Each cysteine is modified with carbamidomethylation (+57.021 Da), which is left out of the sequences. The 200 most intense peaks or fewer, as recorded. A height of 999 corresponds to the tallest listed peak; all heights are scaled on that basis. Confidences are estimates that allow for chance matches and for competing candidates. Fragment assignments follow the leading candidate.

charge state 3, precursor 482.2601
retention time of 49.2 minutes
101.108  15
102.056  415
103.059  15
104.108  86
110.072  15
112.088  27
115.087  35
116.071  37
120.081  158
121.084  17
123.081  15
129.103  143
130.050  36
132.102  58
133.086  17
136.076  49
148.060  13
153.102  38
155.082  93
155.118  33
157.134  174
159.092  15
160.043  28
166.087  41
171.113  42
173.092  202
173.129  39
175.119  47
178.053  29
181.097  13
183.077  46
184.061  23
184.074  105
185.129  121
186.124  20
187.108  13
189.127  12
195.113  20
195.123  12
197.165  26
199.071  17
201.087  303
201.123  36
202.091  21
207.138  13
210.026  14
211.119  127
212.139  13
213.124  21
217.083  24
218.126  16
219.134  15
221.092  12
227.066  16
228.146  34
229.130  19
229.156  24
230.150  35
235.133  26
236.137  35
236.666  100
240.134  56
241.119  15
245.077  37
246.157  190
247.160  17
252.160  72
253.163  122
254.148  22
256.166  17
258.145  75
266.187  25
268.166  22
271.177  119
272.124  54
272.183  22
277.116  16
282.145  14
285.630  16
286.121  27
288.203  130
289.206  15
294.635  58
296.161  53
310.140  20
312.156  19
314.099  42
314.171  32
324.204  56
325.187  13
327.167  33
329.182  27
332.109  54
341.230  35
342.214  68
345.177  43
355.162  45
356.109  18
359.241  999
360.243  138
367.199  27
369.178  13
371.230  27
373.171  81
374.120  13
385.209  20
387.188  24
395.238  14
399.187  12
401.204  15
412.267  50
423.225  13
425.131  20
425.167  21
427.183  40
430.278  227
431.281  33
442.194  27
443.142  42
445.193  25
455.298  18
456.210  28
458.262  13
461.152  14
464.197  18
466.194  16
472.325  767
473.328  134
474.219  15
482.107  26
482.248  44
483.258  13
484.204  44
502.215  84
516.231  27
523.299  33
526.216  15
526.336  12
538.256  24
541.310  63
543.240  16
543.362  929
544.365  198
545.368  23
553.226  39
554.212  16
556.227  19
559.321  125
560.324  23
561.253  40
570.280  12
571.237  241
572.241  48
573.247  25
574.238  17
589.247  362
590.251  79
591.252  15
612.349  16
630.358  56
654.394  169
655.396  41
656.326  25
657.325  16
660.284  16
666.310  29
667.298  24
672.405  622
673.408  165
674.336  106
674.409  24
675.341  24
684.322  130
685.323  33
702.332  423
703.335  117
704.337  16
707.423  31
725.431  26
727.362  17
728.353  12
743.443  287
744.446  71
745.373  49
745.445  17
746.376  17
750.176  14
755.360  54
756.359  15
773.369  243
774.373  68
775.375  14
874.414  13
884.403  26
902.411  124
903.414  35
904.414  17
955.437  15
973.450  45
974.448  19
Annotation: a1 at 101.108; E immonium at 102.056; E immonium iso1 at 103.059; R-NH3 immonium at 112.088; y1 at 132.102; LA-CO internal at 157.134; AE-CO internal at 173.092; SL-CO internal at 173.129; AE-H2O internal at 183.077; LA internal at 185.129; ES-H2O internal at 199.071; AE internal at 201.087; SL internal at 201.123; AE internal iso1 at 202.091; ES internal at 217.083; ED-H2O internal at 227.066; AR internal at 228.146; a2 at 230.150; y4++ at 236.666; b2-H2O at 240.134; b2-NH3 at 241.119; ED internal at 245.077; ALA internal at 256.166; b2 at 258.145; y2-NH3 at 271.177; AEA internal at 272.124; y2-NH3 iso1 at 272.183; b5-H2O++ at 286.121; y2 at 288.203; y2 iso1 at 289.206; LAE-H2O internal at 296.161; DES-H2O internal at 314.099; LAE internal at 314.171; DES internal at 332.109; y3-H2O at 341.230; y3-NH3 at 342.214; a3 at 345.177; b3-H2O at 355.162; EDE-H2O internal at 356.109; y3 at 359.241; y3 iso1 at 360.243; b3 at 373.171; EDE internal at 374.120; LAEA internal at 385.209; b7++ at 387.188; ESLA internal at 401.204; ALAR internal at 412.267; DESL internal at 445.193; y4-NH3 at 455.298; EDES internal at 461.152; y4 at 472.325; y4 iso1 at 473.328; a4 at 474.219; b4-H2O at 484.204; b4 at 502.215; y5-NH3 at 526.336; y5 at 543.362; y5 iso1 at 544.365; y5 iso2 at 545.368; a5 at 561.253; b11-H2O++ at 570.280; b5-H2O at 571.237; b5-H2O iso1 at 572.241; b5-H2O iso2 at 573.247; b5 at 589.247; b5 iso1 at 590.251; b5 iso2 at 591.252; y6-H2O at 654.394; y6-H2O iso1 at 655.396; y6 at 672.405; y6 iso1 at 673.408; a6 at 674.336; y6 iso2 at 674.409; a6 iso1 at 675.341; b6-H2O at 684.322; b6-H2O iso1 at 685.323; b6 at 702.332; b6 iso1 at 703.335; b6 iso2 at 704.337; y7-H2O at 725.431; y7 at 743.443; y7 iso1 at 744.446; a7 at 745.373; y7 iso2 at 745.445; a7 iso1 at 746.376; b7-H2O at 755.360; b7-H2O iso1 at 756.359; b7 at 773.369; b7 iso1 at 774.373; b7 iso2 at 775.375; a8 at 874.414; b8-H2O at 884.403; b8 at 902.411; b8 iso1 at 903.414; b8 iso2 at 904.414; b9-H2O at 955.437; b9 at 973.450; b9 iso1 at 974.448
Candidate peptides: {"KEDESLAEALARL": 0.99}
Modifications: none
Monoisotopic mass: 1443.7569 Da
Bonds covered: 11 of 12
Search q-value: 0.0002
Neutral mass: 1443.758 Da

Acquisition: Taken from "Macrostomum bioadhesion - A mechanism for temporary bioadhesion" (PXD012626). Sample species: Macrostomum lignano. Experimental condition: strain: DV1; material: tail tissue; extract: deglycosylated. Proteins were cut into peptides with Lys-N. Instrument and fragmentation method: Q Exactive, HCD.